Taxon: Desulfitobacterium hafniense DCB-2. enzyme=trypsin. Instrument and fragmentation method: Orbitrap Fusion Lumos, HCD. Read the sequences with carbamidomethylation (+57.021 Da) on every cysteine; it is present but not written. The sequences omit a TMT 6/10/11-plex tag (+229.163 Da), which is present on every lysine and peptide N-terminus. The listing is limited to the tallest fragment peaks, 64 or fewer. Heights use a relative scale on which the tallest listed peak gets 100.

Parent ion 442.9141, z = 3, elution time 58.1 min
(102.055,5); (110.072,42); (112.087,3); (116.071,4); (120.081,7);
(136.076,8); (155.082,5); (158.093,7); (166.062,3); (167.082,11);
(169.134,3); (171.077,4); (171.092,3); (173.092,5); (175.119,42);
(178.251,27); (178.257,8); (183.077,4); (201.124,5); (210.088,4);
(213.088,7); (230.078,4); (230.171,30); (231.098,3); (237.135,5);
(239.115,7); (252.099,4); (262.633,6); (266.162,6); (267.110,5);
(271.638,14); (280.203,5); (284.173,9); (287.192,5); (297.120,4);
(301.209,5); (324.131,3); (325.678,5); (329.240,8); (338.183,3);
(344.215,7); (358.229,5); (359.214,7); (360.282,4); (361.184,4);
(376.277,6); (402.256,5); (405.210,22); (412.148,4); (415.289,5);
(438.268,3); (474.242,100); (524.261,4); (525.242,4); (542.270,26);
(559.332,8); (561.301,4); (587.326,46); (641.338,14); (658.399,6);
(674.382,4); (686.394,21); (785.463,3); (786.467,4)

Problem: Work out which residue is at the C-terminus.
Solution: Arginine (R).

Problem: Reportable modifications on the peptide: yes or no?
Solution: No, there is none to report.

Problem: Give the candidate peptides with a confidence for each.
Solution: EDIVVHTER
Probability: 0.99
Close rivals: nothing close

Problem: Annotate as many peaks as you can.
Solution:
- immonium E, 102.055
- immonium H, 110.072
- immonium R-NH3, 112.087
- y1-NH3, 158.093
- y1, 175.119
- int. TE-H2O, 213.088
- whole tag, 230.171
- int. TE, 231.098
- int. VH, 237.135
- int. HT, 239.115
- y4-H2O^2, 262.633
- y4^2, 271.638
- int. VHT, 338.183
- b1, 359.214
- y3, 405.210
- b2, 474.242
- y4-H2O, 524.261
- y4-NH3, 525.242
- y4, 542.270
- a3, 559.332
- b3, 587.326
- y5, 641.338
- a4, 658.399
- b4, 686.394
- b5, 785.463